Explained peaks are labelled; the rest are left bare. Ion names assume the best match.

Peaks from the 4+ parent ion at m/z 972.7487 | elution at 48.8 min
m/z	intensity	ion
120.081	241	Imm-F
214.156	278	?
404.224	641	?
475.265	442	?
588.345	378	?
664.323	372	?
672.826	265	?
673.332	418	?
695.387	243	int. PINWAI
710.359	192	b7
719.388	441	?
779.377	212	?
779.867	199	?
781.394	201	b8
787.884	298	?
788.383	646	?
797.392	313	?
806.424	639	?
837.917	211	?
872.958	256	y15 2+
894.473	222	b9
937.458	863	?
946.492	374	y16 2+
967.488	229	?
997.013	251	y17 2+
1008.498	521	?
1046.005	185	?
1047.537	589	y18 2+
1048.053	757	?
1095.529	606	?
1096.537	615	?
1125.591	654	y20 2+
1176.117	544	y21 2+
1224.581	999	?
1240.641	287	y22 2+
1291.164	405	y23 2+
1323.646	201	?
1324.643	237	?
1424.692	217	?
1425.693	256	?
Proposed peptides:
1) GAAPINWAIINGETETGVTTFFIDDKIDTGETILHK [highly likely, 90%]
PTMs: none | Monoisotopic mass: 3886.9629 Da | Bond coverage: 11 of 35 | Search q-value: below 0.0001 | Protein: Methionyl-tRNA formyltransferase (fmt, F0REI1) | Location: 118-153 | Protein's organism: Cellulophaga lytica | Measured neutral mass: 3886.966 Da
Probable second peptide in the scan: QIAEDKM(+15.99)VDLNAFTVESAMSMIAGTAR/3 at m/z 972.47, with 404.224 (y4), 475.265 (y5), 588.345 (y6), 719.388 (y7), 937.458 (y9), 1008.498 (y10), 1095.529 (y11), 1424.692 (y14)

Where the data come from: The study's record names Cellulophaga lytica and Pseudosulfitobacter pseudonitzschiae. The study examines how coculture on agar affects the proteomes of the marine bacteria Pseudosulfitobacter pseudonitzschiae SW and Cellulophaga lytica PlyA2, which interact through microbial hitchhiking. Monocultures of each strain and cocultures were grown on rich marine agar, with four biological replicate plates per condition, and analysed by label-free shotgun proteomics. Sample details: material: cells from agar colonies; medium: RMAR agar (1.2% agar). Protease: trypsin. Spectra from Orbitrap Exploris 480, fragmentation method HCD.